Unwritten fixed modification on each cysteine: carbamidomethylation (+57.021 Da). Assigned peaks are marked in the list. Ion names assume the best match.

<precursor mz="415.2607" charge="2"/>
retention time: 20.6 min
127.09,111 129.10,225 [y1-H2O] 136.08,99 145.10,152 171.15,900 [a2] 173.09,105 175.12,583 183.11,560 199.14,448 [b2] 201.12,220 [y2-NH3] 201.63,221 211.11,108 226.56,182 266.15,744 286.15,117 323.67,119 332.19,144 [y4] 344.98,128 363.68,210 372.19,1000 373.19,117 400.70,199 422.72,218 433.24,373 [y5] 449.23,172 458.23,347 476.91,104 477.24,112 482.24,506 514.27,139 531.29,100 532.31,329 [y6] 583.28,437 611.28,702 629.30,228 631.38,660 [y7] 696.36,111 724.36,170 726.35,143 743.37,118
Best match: VVVVTGGAK 99%
PTMs: none; Formula: C37H68N10O11; Intensity explained: 28%; Backbone bonds with an ion: 4 of 8; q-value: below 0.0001; Protein: Short-chain dehydrogenase (Ferpe_0485, H9UAT0); Residues: 8-16; Precursor neutral mass: 828.507 Da

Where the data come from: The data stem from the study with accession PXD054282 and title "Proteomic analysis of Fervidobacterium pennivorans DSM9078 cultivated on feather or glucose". Sample origin: Fervidobacterium pennivorans DSM 9078. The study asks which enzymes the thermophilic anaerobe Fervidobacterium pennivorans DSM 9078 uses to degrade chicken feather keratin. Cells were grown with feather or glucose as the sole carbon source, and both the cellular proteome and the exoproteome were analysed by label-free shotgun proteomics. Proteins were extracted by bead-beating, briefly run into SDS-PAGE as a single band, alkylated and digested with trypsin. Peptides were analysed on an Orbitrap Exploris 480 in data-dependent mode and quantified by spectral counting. Recorded for this sample: strain: DSM 9078; genome: CP003260. Proteins were digested with trypsin. Acquired on Orbitrap Exploris 480.